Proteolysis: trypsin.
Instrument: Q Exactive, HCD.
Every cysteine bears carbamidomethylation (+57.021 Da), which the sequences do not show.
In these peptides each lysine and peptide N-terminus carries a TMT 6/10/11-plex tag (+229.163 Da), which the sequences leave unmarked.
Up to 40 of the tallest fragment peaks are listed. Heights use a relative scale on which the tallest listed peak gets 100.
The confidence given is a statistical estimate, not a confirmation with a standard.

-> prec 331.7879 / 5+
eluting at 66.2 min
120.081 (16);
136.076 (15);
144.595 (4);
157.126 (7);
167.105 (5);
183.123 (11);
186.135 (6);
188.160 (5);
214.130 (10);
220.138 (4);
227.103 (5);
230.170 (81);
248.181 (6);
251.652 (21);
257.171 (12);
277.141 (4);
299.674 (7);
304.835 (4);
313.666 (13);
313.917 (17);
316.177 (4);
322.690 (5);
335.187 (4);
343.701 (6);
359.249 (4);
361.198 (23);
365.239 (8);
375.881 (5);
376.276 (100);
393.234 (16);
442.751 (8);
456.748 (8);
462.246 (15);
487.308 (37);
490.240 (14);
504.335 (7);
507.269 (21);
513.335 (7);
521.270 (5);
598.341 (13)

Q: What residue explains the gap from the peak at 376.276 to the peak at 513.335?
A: Difference 137.059, in line with histidine (H) (residue mass 137.059).

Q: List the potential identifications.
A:
* YHRPEETHK (confidence 99%)

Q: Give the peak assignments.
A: imm(Y) = 136.08, tag ion = 230.17, y2++ = 257.17, b5+++ = 304.84, b3-NH3++ = 335.19, b3++ = 343.70, y1-NH3+ = 359.25, a1+ = 365.24, y7+++ = 375.88, y1+ = 376.28, b1+ = 393.23, b5++ = 456.75, y2+ = 513.34, b6++ = 521.27

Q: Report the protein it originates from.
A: Cell division cycle and apoptosis regulator protein 1 (CCAR1, Q8IX12), residues 550 to 558.

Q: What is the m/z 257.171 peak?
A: m/z 257.171 is assigned as y2++, that is, the last 2 residues (HK), charge 2+.

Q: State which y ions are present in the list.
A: y1, y2 and y7.